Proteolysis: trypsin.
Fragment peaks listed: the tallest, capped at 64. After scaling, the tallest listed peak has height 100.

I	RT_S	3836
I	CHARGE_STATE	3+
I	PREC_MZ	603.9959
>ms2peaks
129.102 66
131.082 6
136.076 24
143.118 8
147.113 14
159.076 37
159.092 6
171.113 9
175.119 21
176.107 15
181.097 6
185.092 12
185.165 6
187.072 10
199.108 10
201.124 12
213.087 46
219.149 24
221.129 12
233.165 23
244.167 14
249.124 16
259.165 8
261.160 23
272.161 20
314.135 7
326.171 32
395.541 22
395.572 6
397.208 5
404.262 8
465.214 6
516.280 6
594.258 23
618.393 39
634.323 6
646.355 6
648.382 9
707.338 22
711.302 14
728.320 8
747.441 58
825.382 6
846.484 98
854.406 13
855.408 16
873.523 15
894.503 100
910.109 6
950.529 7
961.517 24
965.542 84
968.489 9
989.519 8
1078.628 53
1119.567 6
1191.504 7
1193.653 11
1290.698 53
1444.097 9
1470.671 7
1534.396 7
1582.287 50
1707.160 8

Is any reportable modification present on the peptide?
The answer is no.

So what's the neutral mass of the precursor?
1808.966 Da, where the mass equals 3 times (m/z − 1.00728).

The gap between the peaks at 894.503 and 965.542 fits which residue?
The observed gap, 71.039, agrees with the residue mass of alanine (A), 71.037.

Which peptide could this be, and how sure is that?
TGLFTPDLAFETITRK (high)

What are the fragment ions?
y1-H2O (129.102), a2 (131.082), y1 (147.113), b2 (159.076), a3 (244.167), b3 (272.161), internal TPD (314.135), internal PDL (326.171), internal PDLA (397.208), y3 (404.262), y5 (618.393), y6 (747.441), y7 (894.503), y8 (965.542), y9 (1078.628), y10 (1193.653), y11 (1290.698)